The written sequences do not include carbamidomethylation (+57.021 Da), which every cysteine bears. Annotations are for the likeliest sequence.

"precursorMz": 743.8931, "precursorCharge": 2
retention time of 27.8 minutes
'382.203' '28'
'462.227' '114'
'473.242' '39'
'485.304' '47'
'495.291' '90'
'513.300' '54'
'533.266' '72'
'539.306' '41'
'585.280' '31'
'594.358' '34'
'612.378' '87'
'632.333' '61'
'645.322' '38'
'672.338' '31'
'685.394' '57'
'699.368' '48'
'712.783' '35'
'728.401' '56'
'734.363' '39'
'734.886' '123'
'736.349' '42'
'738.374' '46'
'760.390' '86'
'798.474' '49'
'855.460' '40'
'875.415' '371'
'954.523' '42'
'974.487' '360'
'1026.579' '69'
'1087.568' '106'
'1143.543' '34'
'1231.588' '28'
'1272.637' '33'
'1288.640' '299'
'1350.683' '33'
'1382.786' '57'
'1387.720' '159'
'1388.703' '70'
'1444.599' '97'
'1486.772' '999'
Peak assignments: 462.23 y4, 533.27 y5, 632.33 y6, 760.39 y7, 875.42 y8, 974.49 y9, 1087.57 y10, 1288.64 y13, 1387.72 y14, 513.30 b6, 855.46 b9, 954.52 b10, 382.20 b5-H2O, 495.29 b6-H2O, 594.36 b7-H2O, 485.30 a6, 734.89 parent-H2O++, 1486.77 parent
Suggested sequence: VVGGSIVDQVAGETR (confidence 0.99)
Mods: none
Calculated mass: 1485.7787 Da
Error: -4.8 ppm
Explained intensity: 74%
Bonds covered: 9 of 14
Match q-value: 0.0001
From protein: Translocon-associated protein subunit alpha (PDIGIT_LOCUS14072, A0A9W4UTW7)
Residues: 128-142
Protein's organism: Periconia digitata
Termini: one end was not made by the enzyme
Order not shown by the fragments: G3-S5, G12-R15

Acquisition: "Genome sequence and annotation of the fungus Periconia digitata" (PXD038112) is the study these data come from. organism=Periconia digitata. Conditions of this sample: strain: Y3 (CNCM I-4278); material: mycelium. The enzyme used for digestion was trypsin. Note that the instrument was timsTOF Pro.